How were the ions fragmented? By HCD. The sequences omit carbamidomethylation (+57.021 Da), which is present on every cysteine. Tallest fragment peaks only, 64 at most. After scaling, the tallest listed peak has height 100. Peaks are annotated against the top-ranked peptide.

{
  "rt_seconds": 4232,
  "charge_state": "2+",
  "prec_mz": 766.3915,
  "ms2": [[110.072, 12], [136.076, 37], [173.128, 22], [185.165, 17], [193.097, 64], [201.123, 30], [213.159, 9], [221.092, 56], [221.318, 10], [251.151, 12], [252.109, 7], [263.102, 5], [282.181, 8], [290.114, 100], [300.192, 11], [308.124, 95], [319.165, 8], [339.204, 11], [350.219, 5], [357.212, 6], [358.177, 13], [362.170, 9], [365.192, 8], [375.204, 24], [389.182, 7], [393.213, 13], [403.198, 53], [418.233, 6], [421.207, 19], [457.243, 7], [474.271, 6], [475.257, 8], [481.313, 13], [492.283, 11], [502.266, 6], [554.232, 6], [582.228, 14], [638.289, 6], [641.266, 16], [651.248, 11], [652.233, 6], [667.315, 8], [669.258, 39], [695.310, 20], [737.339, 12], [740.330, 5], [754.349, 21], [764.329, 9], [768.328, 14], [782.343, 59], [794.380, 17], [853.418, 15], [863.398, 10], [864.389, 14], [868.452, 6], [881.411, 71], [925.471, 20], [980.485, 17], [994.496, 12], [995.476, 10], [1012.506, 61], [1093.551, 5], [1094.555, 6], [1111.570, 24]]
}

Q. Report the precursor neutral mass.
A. 1530.768 Da, found by subtracting 1.00728 from the m/z and multiplying the difference by 2.

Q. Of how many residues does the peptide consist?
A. 15 residues.

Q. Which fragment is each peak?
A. [(481.313, "y4"), (868.452, "y8"), (925.471, "y9 +G"), (1012.506, "y10 +S"), (1111.570, "y11 +V"), (221.092, "b2 +GY"), (308.124, "b3 +S"), (421.207, "b4 +L"), (213.159, "y2-H2O"), (994.496, "y10-H2O"), (995.476, "y10-NH3"), (1094.555, "y11-NH3"), (290.114, "b3-H2O"), (403.198, "b4-H2O"), (502.266, "b5-H2O"), (193.097, "a2"), (393.213, "a4"), (173.128, "internal SL-CO"), (201.123, "internal SL"), (251.151, "internal HL"), (252.109, "internal NH"), (282.181, "internal SLV-H2O"), (300.192, "internal SLV"), (350.219, "internal HLV"), (357.212, "internal LVSG"), (365.192, "internal NHL"), (110.072, "imm H"), (136.076, "imm Y")]

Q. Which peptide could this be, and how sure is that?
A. GYSLVSGGTDNHLVL
P(correct): 99%

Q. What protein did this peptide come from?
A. Serine hydroxymethyltransferase, mitochondrial (SHMT2, P34897), residues 369 to 383.

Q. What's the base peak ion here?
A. The ion at m/z 290.114 is b3-H2O, corresponding to the first 3 residues (GYS), charge 1+ after loss of water.

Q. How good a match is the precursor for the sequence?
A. The expected m/z is 766.3912, making the error +0.4 ppm.

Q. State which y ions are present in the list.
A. y4, y8, y9, y10 and y11.